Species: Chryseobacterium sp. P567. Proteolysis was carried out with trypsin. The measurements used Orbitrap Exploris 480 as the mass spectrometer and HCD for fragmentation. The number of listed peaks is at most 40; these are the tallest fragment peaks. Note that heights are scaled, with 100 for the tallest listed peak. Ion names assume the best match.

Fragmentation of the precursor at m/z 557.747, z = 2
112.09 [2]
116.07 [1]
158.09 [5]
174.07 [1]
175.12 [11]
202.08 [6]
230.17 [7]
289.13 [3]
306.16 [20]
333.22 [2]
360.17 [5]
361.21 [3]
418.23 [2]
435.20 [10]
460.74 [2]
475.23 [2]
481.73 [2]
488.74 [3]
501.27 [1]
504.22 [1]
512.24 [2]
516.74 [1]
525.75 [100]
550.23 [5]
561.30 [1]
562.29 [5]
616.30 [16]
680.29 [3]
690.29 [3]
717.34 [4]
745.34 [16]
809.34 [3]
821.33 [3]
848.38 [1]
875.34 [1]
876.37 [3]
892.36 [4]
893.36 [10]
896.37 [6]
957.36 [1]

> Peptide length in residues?
Number of residues: 7.

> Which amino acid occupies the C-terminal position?
Residue: arginine (R).

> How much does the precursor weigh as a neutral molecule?
Multiplying (m/z − 1.00728) by 2 gives a neutral mass of 1113.479 Da.

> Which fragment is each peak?
112.09 immonium R-NH3, 158.09 y1-NH3+, 175.12 y1+, 230.17 intact tag, 289.13 y2-NH3+, 306.16 y2+, 333.22 a1+, 361.21 b1+, 418.23 b2+, 435.20 y3+, 501.27 b3-CH4SO+, 525.75 prec-CH4SO++, 550.23 y4+, 616.30 b4-CH4SO+, 680.29 b4+, 690.29 y6-CH4SO+, 745.34 b5-CH4SO+, 809.34 b5+, 876.37 b6-CH4SO+

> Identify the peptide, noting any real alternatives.
(tmt)-MGM(ox)DEMR
How sure: 99%

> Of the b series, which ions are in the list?
b1, b2, b4 and b5.

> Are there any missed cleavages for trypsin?
No missed sites.